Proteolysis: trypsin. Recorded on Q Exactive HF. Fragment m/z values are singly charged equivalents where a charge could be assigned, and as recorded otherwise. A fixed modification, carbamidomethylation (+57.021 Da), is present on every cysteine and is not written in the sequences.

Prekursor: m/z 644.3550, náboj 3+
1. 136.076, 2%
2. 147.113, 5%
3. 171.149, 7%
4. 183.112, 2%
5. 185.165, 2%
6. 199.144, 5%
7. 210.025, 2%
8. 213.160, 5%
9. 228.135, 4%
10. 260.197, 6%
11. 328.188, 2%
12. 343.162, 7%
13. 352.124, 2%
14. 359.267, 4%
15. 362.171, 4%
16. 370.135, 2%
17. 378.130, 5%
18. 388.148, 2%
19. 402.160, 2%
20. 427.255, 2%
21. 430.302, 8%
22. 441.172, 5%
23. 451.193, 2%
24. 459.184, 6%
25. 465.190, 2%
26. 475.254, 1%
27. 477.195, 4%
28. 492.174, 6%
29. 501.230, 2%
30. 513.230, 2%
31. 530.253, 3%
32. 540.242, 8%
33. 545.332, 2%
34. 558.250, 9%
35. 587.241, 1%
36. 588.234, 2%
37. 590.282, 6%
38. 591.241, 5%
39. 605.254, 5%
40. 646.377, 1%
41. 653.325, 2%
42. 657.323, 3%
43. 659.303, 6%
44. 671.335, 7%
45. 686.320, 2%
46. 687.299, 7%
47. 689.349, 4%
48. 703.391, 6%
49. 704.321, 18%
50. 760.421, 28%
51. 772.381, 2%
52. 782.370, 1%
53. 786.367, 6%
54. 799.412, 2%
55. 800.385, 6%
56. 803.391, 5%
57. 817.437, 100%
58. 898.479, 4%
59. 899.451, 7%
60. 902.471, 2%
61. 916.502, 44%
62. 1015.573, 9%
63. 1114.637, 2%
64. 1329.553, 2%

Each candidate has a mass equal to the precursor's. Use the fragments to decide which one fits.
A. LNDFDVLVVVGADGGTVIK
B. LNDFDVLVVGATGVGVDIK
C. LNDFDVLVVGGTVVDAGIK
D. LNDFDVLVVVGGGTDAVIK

Which one? D, LNDFDVLVVVGGGTDAVIK. The counts of b and y ions that match are 12 for A, 9 for B, 9 for C and 16 for D.

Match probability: 0.99
Peaks accounted for:
y1+	147.113
internal VV-CO	171.149
internal VL-CO	185.165
internal VV	199.144
internal VL	213.160
b2+	228.135
y2+	260.197
internal DVL	328.188
b3+	343.162
y3+	359.267
internal FDV	362.171
internal DFD	378.130
internal DVLV	427.255
y4+	430.302
internal FDVL	475.254
internal DFDV	477.195
internal NDFD	492.174
y5+	545.332
b5-H2O+	587.241
b5-NH3+	588.234
b5+	605.254
y6+	646.377
b6-H2O+	686.320
b6-NH3+	687.299
y7+	703.391
b6+	704.321
y8+	760.421
b7-H2O+	799.412
b7-NH3+	800.385
y9+	817.437
b8-H2O+	898.479
b8-NH3+	899.451
y10+	916.502
y11+	1015.573
y12+	1114.637